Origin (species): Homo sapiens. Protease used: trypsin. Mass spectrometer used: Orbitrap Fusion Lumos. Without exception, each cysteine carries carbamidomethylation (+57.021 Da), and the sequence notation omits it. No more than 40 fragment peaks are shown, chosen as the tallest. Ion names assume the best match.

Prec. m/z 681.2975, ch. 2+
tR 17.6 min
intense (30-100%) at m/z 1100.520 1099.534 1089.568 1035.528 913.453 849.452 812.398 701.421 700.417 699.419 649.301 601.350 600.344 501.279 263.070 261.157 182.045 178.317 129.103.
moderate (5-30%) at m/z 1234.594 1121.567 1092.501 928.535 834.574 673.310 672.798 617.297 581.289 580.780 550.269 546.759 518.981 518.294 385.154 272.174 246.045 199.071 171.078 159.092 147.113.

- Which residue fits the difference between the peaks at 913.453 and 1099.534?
  Difference 186.081, in line with tryptophan (W) (residue mass 186.079).

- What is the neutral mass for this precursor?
  M = (m/z − 1.00728) × 2 = 1360.580 Da.

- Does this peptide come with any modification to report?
  Yes, it bears oxidation on M2 and oxidation on M6.

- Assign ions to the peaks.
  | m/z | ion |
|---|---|
| 147.113 | y1 +K |
| 261.157 | y2 +N |
| 518.294 | y4 +KE |
| 812.398 | y6 +FM[+15.9949] |
| 913.453 | y7 +T |
| 1099.534 | y8 +W |
| 550.269 | y8(2+) |
| 263.070 | b2 +DM[+15.9949] |
| 129.103 | y1-H2O |
| 849.452 | y7-CH4SO |
| 1035.528 | y8-CH4SO |
| 199.071 | b2-CH4SO |
| 385.154 | b3-CH4SO |
| 649.301 | precursor-CH4SO(2+) |
| 159.092 | immonium W |

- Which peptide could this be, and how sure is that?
  1. DM[+15.9949]WTFM[+15.9949]KENK, 0.99